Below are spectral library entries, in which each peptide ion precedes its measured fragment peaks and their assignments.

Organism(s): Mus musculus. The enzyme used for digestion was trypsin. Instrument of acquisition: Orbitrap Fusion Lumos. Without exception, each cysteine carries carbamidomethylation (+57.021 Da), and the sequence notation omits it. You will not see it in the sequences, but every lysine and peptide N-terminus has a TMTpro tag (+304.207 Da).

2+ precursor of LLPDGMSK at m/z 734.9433
pic 102.056 / 7
pic 110.072 / 11
pic 120.081 / 7
pic 172.578 / 6
pic 173.151 / 11
pic 174.316 / 6
pic 230.171 / 44
pic 244.096 / 6
pic 304.230 / 7
pic 305.216 / 58 = intact tag
pic 358.390 / 6
pic 390.306 / 49 = a1+
pic 414.206 / 8
pic 418.301 / 100 = b1+
pic 451.321 / 40 = y1+
pic 452.275 / 7
pic 531.385 / 37 = b2+
pic 538.353 / 19 = y2+
pic 631.410 / 8
pic 632.394 / 8
pic 635.410 / 7
pic 637.404 / 13
pic 726.419 / 33 = y4+
pic 743.474 / 11 = b4+
pic 760.454 / 8
pic 761.462 / 12
pic 784.376 / 7
pic 831.497 / 7
pic 938.496 / 45 = y6+
pic 1051.584 / 10 = y7+
pic 1312.755 / 20
pic 1313.744 / 29
Probability: 0.98